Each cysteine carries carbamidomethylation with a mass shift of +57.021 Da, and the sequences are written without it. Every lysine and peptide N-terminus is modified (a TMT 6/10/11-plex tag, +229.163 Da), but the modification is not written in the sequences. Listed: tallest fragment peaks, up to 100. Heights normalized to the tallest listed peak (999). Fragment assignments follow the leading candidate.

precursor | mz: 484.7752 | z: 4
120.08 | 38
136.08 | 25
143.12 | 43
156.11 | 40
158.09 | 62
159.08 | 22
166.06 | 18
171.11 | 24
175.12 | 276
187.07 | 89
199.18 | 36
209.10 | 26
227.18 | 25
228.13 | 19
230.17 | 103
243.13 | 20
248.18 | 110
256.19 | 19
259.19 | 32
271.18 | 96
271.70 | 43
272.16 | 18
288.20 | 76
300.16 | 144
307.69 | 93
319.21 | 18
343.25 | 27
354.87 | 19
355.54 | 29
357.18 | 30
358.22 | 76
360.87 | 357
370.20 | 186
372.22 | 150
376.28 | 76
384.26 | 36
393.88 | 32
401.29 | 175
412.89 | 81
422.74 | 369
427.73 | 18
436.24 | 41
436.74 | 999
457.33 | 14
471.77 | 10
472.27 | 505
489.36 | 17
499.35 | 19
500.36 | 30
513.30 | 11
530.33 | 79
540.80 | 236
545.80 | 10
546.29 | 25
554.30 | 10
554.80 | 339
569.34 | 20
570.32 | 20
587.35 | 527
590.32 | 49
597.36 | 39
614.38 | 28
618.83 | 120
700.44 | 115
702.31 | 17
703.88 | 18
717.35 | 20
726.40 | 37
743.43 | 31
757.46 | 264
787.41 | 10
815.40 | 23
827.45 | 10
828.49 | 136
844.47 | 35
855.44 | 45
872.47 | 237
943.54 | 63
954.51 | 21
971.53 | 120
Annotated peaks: 143.12 [internal GL-CO] | 158.09 [y1-NH3] | 159.08 [internal GE-CO] | 171.11 [internal GL] | 175.12 [y1] | 187.07 [internal GE] | 199.18 [internal LL-CO] | 209.10 [internal HA] | 227.18 [internal LL] | 228.13 [internal GLG] | 230.17 [intact tag] | 243.13 [internal EL] | 271.18 [y2-NH3] | 288.20 [y2] | 300.16 [internal LGE] | 307.69 [b3++] | 343.25 [b1] | 357.18 [internal GLGE] | 370.20 [b7+++] | 372.22 [b4++] | 384.26 [y3-NH3] | 393.88 [b8+++] | 401.29 [y3] | 412.89 [b9+++] | 427.73 [b5-H2O++] | 436.74 [b5++] | 499.35 [b2] | 513.30 [y4-NH3] | 530.33 [y4] | 545.80 [b7-H2O++] | 546.29 [b7-NH3++] | 554.80 [b7++] | 569.34 [y5-H2O] | 570.32 [y5-NH3] | 587.35 [y5] | 590.32 [b8++] | 597.36 [b3-NH3] | 614.38 [b3] | 618.83 [b9++] | 700.44 [y6] | 703.88 [b11++] | 726.40 [b4-NH3] | 743.43 [b4] | 757.46 [y7] | 828.49 [y8] | 844.47 [a5] | 855.44 [b5-NH3] | 872.47 [b5] | 943.54 [a6] | 954.51 [b6-NH3] | 971.53 [b6]
Interpretation: LRDEEVHAGLGELLR [very strong]
Cleavages seen: 14 of 14 | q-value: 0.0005 | Source protein: Serpin H1 (SERPINH1, P50454) | Residues: 102-116 | Taxon: Homo sapiens | Observed mass: 1935.072 Da | Specificity: one end was not made by the enzyme

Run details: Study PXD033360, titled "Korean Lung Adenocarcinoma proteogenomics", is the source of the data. Species: Homo sapiens. Sample conditions: material: lung tissue; clinical group: never-smoker lung adenocarcinoma without EGFR or ALK alteration; extract: tryptic peptides, high-pH reversed-phase fraction, global proteome; fraction: 10. Proteins were subjected to digestion with trypsin. Mass spectrometer Q Exactive, fragmentation HCD.